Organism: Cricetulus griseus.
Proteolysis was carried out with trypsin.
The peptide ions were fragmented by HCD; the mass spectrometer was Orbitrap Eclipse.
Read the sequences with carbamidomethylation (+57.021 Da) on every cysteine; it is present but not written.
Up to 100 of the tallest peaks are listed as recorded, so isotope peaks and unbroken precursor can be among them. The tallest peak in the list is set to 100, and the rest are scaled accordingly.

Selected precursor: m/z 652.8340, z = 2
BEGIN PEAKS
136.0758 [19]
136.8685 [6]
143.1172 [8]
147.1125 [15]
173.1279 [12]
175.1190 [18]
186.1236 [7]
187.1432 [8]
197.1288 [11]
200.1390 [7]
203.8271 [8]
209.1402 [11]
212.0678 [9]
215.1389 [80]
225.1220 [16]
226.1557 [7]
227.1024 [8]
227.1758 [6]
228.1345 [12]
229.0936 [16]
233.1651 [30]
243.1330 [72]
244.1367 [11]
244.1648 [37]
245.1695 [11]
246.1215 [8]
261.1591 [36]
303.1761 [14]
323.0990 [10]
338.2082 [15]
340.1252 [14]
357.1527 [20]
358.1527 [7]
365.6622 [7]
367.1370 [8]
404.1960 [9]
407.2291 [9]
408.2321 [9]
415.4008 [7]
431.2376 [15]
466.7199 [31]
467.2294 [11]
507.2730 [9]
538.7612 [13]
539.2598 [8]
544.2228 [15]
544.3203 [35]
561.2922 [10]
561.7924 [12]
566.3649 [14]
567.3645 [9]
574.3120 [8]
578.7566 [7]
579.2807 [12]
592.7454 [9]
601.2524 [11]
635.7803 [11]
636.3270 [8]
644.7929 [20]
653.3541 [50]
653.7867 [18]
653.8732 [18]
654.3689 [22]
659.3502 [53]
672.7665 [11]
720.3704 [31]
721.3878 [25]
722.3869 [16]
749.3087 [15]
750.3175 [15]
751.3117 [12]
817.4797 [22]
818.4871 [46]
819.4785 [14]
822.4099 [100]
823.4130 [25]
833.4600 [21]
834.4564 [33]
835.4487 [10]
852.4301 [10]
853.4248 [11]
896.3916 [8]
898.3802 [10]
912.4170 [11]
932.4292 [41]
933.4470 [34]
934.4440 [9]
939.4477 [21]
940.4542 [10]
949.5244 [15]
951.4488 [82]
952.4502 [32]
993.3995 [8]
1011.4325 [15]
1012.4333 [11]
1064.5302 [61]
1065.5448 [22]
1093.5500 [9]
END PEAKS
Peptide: NNQMPISLYPK
Estimated confidence: 90%
Calculated monoisotopic mass: 1303.6595 Da
Precursor mass error: -4.6 ppm
Share of listed intensity explained: 10%
Backbone bonds with an ion: 6 of 10
Neutral mass: 1303.653 Da
Interpreted peaks: 147.11 y1, 244.16 y2, 407.23 y3, 817.48 y7, 229.09 b2, 357.15 b3, 226.16 y2-18, 212.07 b2-17, 340.13 b3-17, 136.08 Imm-Y, 245.17 y2 isotope, 358.15 b3 isotope